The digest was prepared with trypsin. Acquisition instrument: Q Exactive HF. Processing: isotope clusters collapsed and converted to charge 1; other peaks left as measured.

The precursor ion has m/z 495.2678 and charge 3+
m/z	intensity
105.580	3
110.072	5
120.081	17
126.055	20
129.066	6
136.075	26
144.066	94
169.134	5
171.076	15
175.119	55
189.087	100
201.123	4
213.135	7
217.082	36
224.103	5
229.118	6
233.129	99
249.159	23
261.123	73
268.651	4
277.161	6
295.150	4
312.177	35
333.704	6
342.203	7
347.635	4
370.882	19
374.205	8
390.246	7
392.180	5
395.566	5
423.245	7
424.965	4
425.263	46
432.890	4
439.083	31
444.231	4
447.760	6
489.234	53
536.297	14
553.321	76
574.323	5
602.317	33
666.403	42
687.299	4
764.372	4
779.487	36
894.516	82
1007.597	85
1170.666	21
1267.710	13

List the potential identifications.
1) DTPYIDLLQIHR (confidence 99%)

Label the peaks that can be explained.
| m/z | ion |
|---|---|
| 189.087 | a2 |
| 233.129 | PY-CO internal |
| 1007.597 | y8 |
| 894.516 | y7 |
| 553.321 | y4 |
| 261.123 | PY internal |
| 175.119 | y1 |
| 489.234 | PYID internal |
| 425.263 | y3 |
| 666.403 | y5 |
| 779.487 | y6 |
| 217.082 | b2 |
| 312.177 | y2 |
| 602.317 | PYIDL internal |
| 136.075 | immonium Y |
| 1170.666 | y9 |
| 536.297 | y4-NH3 |
| 1267.710 | y10 |
| 374.205 | PYI internal |
| 423.245 | y10+++ |
| 213.135 | y3++ |
| 342.203 | IDL internal |
| 390.246 | y6++ |
| 447.760 | y7++ |
| 277.161 | y4++ |
| 333.704 | y5++ |
| 229.118 | ID internal |
| 110.072 | immonium H |
| 392.180 | YID internal |
| 201.123 | ID-CO internal |
| 268.651 | y4-NH3++ |
| 687.299 | b6-H2O |
| 295.150 | y2-NH3 |